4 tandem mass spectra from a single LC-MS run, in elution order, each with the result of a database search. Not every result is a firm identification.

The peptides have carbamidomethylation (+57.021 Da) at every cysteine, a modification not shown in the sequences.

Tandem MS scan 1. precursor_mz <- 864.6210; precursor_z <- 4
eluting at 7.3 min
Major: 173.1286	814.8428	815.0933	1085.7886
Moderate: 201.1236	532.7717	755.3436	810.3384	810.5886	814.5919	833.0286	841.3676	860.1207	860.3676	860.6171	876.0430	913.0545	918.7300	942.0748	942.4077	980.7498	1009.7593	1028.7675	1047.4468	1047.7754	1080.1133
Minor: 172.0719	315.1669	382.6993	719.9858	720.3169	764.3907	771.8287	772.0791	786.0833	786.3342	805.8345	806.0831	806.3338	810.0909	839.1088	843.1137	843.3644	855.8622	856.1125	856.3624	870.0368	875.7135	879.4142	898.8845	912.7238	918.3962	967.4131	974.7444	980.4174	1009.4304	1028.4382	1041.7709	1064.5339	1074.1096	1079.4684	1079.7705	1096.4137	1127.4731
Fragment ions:
  172.0719 int. NG
  173.1286 a2
  201.1236 b2
  315.1669 b3
  382.6993 y7²⁺
  532.7717 y10²⁺
  720.3169 y20³⁺
  755.3436 y14²⁺
  764.3907 y7
  786.0833 y30⁴⁺
  786.3342 y30⁴⁺ 13C
  814.5919 y31⁴⁺
  814.8428 y31⁴⁺ 13C
  815.0933 y31⁴⁺ 13C2
  833.0286 y23³⁺
  841.3676 y16²⁺
  860.1207 precursor-H2O⁴⁺
  860.3676 precursor-NH3⁴⁺
  860.6171 precursor-NH3⁴⁺ 13C
  876.0430 y24³⁺
  879.4142 y8
  898.8845 y17²⁺
  918.7300 y25³⁺
  942.4077 y26³⁺
  967.4131 y18²⁺
  980.7498 y27³⁺
  1009.7593 y28³⁺
  1028.4382 b11-H2O
  1028.7675 y29³⁺
  1047.7754 y30³⁺
  1064.5339 y10
  1085.7886 y31³⁺
Hits:
1. SLNGGSDAQESNHPQHN[+0.9840]GDSNEDGKDSREASSK, strong, 90%

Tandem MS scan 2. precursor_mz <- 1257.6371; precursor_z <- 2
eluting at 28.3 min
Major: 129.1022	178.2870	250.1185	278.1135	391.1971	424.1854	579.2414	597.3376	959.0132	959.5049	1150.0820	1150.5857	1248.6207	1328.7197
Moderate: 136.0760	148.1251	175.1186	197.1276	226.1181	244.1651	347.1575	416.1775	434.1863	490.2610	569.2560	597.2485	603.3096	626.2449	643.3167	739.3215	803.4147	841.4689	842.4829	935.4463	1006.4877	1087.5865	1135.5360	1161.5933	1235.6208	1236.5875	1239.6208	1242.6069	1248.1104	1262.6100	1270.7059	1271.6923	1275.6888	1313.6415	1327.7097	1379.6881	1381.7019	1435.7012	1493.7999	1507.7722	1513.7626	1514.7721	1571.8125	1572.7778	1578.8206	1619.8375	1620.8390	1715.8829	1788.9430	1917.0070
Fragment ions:
  129.1022 y1-H2O
  136.0760 Imm-Y
  244.1651 y2
  250.1185 a2
  278.1135 b2
  391.1971 b3
  490.2610 b4
  597.3376 y5
  959.5049 y8
  1087.5865 y9
  1248.1104 precursor-H2O²⁺
  1248.6207 precursor-NH3²⁺
  1262.6100 b11-NH3
  1381.7019 y11
Hits:
1. NYIVEDGDIIFFKFNTPQQPK at M+1, strong, 90%

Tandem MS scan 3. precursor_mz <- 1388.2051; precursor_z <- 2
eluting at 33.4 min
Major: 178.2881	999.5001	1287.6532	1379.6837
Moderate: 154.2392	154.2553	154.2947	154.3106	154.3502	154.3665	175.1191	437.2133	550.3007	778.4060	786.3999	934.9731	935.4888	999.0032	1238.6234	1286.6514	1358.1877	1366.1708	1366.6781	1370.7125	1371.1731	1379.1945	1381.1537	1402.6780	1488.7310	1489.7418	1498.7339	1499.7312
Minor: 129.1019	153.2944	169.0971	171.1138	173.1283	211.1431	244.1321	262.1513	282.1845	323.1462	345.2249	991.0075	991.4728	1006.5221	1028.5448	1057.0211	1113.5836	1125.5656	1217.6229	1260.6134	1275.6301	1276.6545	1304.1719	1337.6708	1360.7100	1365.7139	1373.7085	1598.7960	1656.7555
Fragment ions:
  171.1138 b2
  175.1191 y1
  262.1513 y2
  437.2133 b4
  550.3007 b5
  778.4060 b7
  999.0032 y16²⁺
  999.5001 y16²⁺ 13C
  1276.6545 b11
  1286.6514 y10
  1287.6532 y10 13C
  1373.7085 b12
  1379.1945 precursor-NH3²⁺
  1488.7310 b13
  1489.7418 b13 13C
  1498.7339 y12
  1499.7312 y12 13C
Hits:
1. GLEHLLDENRVPDLTQMYQLFSR at M+1, moderate, 80%
2. none of these, very weak, 20%

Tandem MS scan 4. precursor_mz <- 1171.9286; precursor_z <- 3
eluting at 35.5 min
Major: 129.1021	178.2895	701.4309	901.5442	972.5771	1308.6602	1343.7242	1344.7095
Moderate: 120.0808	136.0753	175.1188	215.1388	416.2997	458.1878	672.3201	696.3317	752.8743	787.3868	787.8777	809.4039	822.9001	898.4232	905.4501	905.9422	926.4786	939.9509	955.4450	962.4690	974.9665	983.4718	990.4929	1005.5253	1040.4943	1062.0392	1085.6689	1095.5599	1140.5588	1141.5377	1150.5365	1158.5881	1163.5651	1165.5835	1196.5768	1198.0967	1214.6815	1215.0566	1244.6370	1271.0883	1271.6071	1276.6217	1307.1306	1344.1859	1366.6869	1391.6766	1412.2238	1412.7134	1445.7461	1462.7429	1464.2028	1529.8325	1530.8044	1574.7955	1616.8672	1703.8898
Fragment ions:
  120.0808 Imm-F
  129.1021 y1-H2O
  215.1388 int. LT
  416.2997 y3
  458.1878 b5-H2O
  672.3201 b7-H2O
  696.3317 b14²⁺
  701.4309 y6
  752.8743 b15²⁺
  787.3868 b16-H2O²⁺
  822.9001 b17-H2O²⁺
  898.4232 b9
  901.5442 y8
  905.4501 b18²⁺
  939.9509 b19-H2O²⁺
  955.4450 b10
  972.5771 y9
  983.4718 b20-H2O²⁺
  1085.6689 y10
  1163.5651 b12
  1165.5835 precursor-H2O³⁺
  1271.0883 b24²⁺
  1276.6217 b13
  1391.6766 b14
  1412.2238 y26²⁺
  1412.7134 y26²⁺ 13C
  1462.7429 y27²⁺
  1529.8325 y13
  1616.8672 y14
  1703.8898 y15
Hits:
1. ETSSALTHAGAHLDLSAFSSWEELASLGLDRLK at M+1, very strong, 99%

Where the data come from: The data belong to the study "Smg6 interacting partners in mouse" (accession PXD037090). Material from Mus musculus was analysed. The sample: material: chromatoid body from testis; genotype: Smg6 germ-cell conditional knockout (Ngn3-Cre); extract: DDX4 immunoprecipitation (chromatoid body isolation). enzyme=trypsin. Mass spectrometer LTQ Orbitrap Elite, fragmentation HCD.